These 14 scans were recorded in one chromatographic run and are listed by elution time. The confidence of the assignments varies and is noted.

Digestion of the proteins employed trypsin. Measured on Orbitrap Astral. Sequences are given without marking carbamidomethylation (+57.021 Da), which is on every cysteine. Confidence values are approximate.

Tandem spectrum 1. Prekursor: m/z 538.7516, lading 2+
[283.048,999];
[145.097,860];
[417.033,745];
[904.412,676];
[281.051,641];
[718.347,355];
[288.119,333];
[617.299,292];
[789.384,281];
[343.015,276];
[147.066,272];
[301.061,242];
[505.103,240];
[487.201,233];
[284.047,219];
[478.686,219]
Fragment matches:
m/z 617.299: y5
m/z 718.347: y6
m/z 789.384: y7
m/z 904.412: y8
m/z 288.119: b3
m/z 145.097: a2
Candidates, best first: {"TADATQEANR": "90%"}
PTMs: none | Error: -0.7 ppm | Intensity explained: 41%

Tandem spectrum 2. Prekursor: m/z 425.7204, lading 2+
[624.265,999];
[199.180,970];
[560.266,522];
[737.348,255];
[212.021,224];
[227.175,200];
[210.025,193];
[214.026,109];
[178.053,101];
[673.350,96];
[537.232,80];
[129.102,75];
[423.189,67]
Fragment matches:
m/z 423.189: y3
m/z 537.232: y4
m/z 624.265: y5
m/z 737.348: y6
m/z 227.175: b2
m/z 129.102: y1-H2O
m/z 560.266: y5-CH4SO
m/z 673.350: y6-CH4SO
m/z 199.180: a2
Candidates, best first: {"LLSNM(+15.99)EK": "99%"}
PTMs: oxidation on M5 | Error: -0.4 ppm | Intensity explained: 84%

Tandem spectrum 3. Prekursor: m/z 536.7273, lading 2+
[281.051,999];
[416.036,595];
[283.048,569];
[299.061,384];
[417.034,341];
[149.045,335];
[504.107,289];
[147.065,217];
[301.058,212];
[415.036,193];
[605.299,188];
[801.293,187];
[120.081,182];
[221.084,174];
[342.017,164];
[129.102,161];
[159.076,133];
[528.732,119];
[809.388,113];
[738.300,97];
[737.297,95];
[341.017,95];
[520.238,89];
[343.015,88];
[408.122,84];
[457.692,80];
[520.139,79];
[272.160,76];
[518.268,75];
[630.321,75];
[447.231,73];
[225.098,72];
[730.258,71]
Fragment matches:
m/z 730.258: y5
m/z 801.293: y6
m/z 457.692: y7++
m/z 159.076: b2
m/z 272.160: b3
m/z 129.102: y1-H2O
m/z 737.297: y6-CH4SO
Candidates, best first: {"TGLAM(+15.99)M(+15.99)ECK": "90%"}
PTMs: oxidation on M5 and oxidation on M6 | Error: +0.1 ppm | Intensity explained: 12%

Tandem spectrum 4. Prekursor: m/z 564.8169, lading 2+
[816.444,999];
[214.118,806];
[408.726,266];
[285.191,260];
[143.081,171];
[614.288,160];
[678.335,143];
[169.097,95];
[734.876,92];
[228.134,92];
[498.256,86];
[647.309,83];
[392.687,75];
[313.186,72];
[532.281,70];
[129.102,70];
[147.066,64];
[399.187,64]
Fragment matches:
m/z 816.444: y8
m/z 408.726: y8++
m/z 143.081: b2
m/z 214.118: b3
m/z 313.186: b4
m/z 129.102: y1-H2O
m/z 285.191: a4
m/z 169.097: int(PA)
m/z 399.187: int(PATE)
m/z 498.256: int(PATEV)
Candidates, best first: {"AAAVPATEVTAK": "90%"}
PTMs: none | Error: +0.5 ppm | Intensity explained: 79%

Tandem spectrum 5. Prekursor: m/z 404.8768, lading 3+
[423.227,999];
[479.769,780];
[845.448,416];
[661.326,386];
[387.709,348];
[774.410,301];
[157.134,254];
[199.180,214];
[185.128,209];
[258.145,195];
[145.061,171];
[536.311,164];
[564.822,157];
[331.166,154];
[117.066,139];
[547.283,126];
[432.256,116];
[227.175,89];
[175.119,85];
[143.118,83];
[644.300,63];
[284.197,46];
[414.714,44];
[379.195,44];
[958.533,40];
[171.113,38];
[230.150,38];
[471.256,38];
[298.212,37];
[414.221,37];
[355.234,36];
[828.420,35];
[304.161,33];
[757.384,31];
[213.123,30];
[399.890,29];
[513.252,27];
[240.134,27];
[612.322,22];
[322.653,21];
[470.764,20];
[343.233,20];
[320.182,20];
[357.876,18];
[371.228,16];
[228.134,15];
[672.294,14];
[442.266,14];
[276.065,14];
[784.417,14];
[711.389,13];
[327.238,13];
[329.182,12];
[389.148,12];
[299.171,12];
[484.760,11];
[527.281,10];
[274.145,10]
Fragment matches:
m/z 175.119: y1
m/z 513.252: y5
m/z 612.322: y6
m/z 711.389: y7
m/z 276.065: b2
m/z 389.148: b3
m/z 757.384: b7
Candidates, best first: {"CDLIVVGSHGR": "90%"}
PTMs: only the fixed ones | Error: +0.4 ppm | Intensity explained: 3%

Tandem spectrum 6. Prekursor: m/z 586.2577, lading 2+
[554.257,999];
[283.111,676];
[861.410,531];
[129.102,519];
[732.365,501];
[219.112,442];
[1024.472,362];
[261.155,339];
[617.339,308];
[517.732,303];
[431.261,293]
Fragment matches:
m/z 261.155: y2
m/z 431.261: y4
m/z 617.339: y5
m/z 732.365: y6
m/z 861.410: y7
m/z 1024.472: y8
m/z 129.102: y1-H2O
m/z 283.111: a2
m/z 554.257: p-CH4SO++
Candidates, best first: {"M(+15.99)YEDWGLNK": "99%"}
PTMs: oxidation on M1 | Error: -0.6 ppm | Intensity explained: 86%

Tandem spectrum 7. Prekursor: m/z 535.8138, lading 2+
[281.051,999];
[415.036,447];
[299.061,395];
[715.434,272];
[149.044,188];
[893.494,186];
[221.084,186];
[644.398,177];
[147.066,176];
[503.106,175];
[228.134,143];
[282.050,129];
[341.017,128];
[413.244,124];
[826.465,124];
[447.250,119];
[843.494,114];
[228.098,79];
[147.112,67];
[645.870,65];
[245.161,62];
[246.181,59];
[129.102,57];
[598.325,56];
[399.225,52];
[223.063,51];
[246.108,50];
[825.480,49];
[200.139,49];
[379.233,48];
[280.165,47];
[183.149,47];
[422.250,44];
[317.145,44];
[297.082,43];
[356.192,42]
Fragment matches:
m/z 147.112: y1
m/z 246.181: y2
m/z 644.398: y6
m/z 715.434: y7
m/z 843.494: y8
m/z 422.250: y8++
m/z 228.134: b3
m/z 356.192: b4
m/z 129.102: y1-H2O
m/z 825.480: y8-H2O
m/z 826.465: y8-NH3
m/z 413.244: y8-H2O++
m/z 200.139: a3
m/z 399.225: int(GDLI)
Candidates, best first: {"AGVQAGDLIVK": "99%"}
PTMs: none | Error: -0.1 ppm | Intensity explained: 27%

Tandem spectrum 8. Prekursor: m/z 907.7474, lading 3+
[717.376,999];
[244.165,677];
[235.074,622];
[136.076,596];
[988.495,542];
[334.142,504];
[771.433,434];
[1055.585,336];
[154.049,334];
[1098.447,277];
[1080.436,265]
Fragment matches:
m/z 717.376: y7
m/z 988.495: y10
m/z 1098.447: b10
m/z 1080.436: b10-H2O
m/z 136.076: immonium Y
Candidates, best first: {"DGNPHDFDSLYTSGQVGVDPSTGEVK": "60%"}

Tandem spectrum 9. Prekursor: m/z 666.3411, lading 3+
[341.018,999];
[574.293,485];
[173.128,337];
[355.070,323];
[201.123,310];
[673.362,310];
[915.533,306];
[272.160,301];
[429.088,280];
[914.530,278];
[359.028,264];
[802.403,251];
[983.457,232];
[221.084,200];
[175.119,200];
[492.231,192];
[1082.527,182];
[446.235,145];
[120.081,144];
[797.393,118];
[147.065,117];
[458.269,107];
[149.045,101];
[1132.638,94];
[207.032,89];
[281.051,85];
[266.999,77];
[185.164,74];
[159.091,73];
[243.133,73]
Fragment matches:
m/z 175.119: y1
m/z 446.235: y4
m/z 574.293: y6
m/z 673.362: y7
m/z 802.403: y8
m/z 797.393: b7
m/z 983.457: b9
m/z 492.231: b9++
m/z 1082.527: b10
m/z 120.081: immonium F
Candidates, best first: {"VFGHENLGEVIEVGAGVDR": "90%"}
PTMs: none | Error: +0.0 ppm | Intensity explained: 33%

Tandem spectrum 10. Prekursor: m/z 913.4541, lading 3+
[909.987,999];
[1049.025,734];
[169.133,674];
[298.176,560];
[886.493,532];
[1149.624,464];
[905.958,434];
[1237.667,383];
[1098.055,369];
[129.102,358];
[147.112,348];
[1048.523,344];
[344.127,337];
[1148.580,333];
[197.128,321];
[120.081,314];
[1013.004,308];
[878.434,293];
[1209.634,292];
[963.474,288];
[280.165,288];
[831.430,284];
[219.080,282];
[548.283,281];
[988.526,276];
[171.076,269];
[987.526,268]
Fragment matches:
m/z 147.112: y1
m/z 548.283: y4
m/z 987.526: y9
m/z 1237.667: y11
m/z 905.958: y17++
m/z 963.474: y18++
m/z 1013.004: y19++
m/z 1048.523: y20++
m/z 1098.055: y21++
m/z 1148.580: y22++
m/z 831.430: y24+++
m/z 344.127: b3
m/z 129.102: y1-H2O
m/z 219.080: a2
m/z 169.133: int(PV-CO)
m/z 197.128: int(PV)
m/z 280.165: int(PVT-H2O)
m/z 298.176: int(PVT)
m/z 988.526: y9 13C
m/z 1049.025: y20++ 13C
Candidates, best first: {"DMPVTVAVDSNGESVHITGPALWQSK": "45%", "DMPVTVAVDSNGESVHITGPAIWQSK": "45%"}
Leucine and isoleucine cannot be told apart here.

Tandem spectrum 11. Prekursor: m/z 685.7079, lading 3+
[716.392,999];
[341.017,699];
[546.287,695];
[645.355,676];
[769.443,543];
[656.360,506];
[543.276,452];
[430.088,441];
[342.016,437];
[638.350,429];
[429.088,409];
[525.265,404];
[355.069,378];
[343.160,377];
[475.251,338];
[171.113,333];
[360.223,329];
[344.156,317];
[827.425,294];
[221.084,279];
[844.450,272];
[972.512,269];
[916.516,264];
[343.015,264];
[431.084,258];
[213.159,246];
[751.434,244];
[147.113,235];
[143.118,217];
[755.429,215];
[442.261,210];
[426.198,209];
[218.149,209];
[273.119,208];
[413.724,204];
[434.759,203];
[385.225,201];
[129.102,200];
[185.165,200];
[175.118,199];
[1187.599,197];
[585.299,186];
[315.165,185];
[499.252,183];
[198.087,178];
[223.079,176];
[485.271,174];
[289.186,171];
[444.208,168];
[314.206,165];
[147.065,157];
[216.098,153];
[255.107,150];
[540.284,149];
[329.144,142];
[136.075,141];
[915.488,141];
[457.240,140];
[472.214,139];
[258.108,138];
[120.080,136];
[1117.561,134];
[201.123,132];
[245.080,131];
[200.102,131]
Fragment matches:
m/z 147.113: y1
m/z 218.149: y2
m/z 289.186: y3
m/z 360.223: y4
m/z 475.251: y5
m/z 546.287: y6
m/z 645.355: y7
m/z 716.392: y8
m/z 844.450: y9
m/z 915.488: y10
m/z 972.512: y11
m/z 1187.599: y14
m/z 171.113: b2
m/z 343.160: b4
m/z 656.360: b7
m/z 769.443: b8
m/z 129.102: y1-H2O
m/z 201.123: y2-NH3
m/z 457.240: y5-H2O
m/z 827.425: y9-NH3
m/z 413.724: y9-H2O++
m/z 585.299: y14-H2O++
m/z 638.350: b7-H2O
m/z 751.434: b8-H2O
m/z 143.118: a2
m/z 315.165: a4
m/z 185.165: int(VL-CO)
m/z 198.087: int(AGS-H2O)
m/z 200.102: int(AQ)
m/z 213.159: int(VL)
m/z 216.098: int(AGS)
m/z 258.108: int(ADA)
m/z 273.119: int(AGSG)
m/z 314.206: int(ITV)
m/z 329.144: int(ADAA)
m/z 344.156: int(SGAQ)
Candidates, best first: {"IGGDITVLVAGSGAQAVADAAAK": "99%"}
PTMs: none | Error: +0.5 ppm | Intensity explained: 59%

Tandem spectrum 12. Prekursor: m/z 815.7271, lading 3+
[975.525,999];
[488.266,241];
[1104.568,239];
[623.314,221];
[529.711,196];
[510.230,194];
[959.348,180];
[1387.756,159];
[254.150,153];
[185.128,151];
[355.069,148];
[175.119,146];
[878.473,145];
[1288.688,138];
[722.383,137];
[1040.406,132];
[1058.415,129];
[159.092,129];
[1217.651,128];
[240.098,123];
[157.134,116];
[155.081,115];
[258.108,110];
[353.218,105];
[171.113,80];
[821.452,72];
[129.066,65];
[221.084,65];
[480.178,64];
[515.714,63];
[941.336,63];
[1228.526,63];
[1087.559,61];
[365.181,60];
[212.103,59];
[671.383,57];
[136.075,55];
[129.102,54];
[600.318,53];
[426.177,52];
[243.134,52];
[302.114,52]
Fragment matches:
m/z 175.119: y1
m/z 510.230: y4
m/z 623.314: y5
m/z 722.383: y6
m/z 821.452: y7
m/z 878.473: y8
m/z 975.525: y9
m/z 488.266: y9++
m/z 1104.568: y10
m/z 1217.651: y11
m/z 1288.688: y12
m/z 1387.756: y13
m/z 258.108: b2
m/z 959.348: b8
m/z 1058.415: b9
m/z 1228.526: b11
m/z 600.318: y11-H2O++
m/z 240.098: b2-H2O
m/z 426.177: b3-H2O
m/z 941.336: b8-H2O
m/z 1040.406: b9-H2O
m/z 155.081: int(PG)
m/z 157.134: int(AL-CO)
m/z 171.113: int(VA)
m/z 185.128: int(AL)
m/z 243.134: int(LE)
m/z 254.150: int(PGV)
m/z 302.114: int(WD)
m/z 353.218: int(PGVV)
m/z 136.075: immonium Y
m/z 159.092: immonium W
Candidates, best first: {"EQWDDGNNVVALEPGVVIGYDR": "50%", "EQWDDGNNVVAIEPGVVIGYDR": "50%"}
Leucine and isoleucine cannot be told apart here.

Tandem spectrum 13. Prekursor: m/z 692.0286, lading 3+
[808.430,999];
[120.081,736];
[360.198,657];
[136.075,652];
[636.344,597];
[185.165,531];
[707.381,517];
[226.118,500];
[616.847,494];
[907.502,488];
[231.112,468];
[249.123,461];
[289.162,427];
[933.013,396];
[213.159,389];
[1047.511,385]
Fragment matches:
m/z 289.162: y3
m/z 360.198: y4
m/z 636.344: y6
m/z 707.381: y7
m/z 808.430: y8
m/z 907.502: y9
m/z 249.123: a2
m/z 185.165: int(LV-CO)
m/z 213.159: int(LV)
m/z 120.081: immonium F
m/z 136.075: immonium Y
Candidates, best first: {"EFNEALVHQVVTAYLAGGR": "90%"}
PTMs: none | Error: -0.2 ppm | Intensity explained: 74%

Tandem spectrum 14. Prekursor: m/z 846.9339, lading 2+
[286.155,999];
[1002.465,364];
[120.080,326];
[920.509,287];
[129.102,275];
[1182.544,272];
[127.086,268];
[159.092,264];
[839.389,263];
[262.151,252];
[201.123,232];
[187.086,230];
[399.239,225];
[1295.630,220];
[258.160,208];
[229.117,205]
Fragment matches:
m/z 262.151: y2
m/z 839.389: y7
m/z 286.155: b2
m/z 399.239: b3
m/z 258.160: a2
m/z 201.123: int(DI-CO)
m/z 229.117: int(DI)
m/z 159.092: immonium W
Candidates, best first: {"VWILNDIYVAEDSR": "90%"}
PTMs: none | Error: +0.8 ppm | Intensity explained: 54%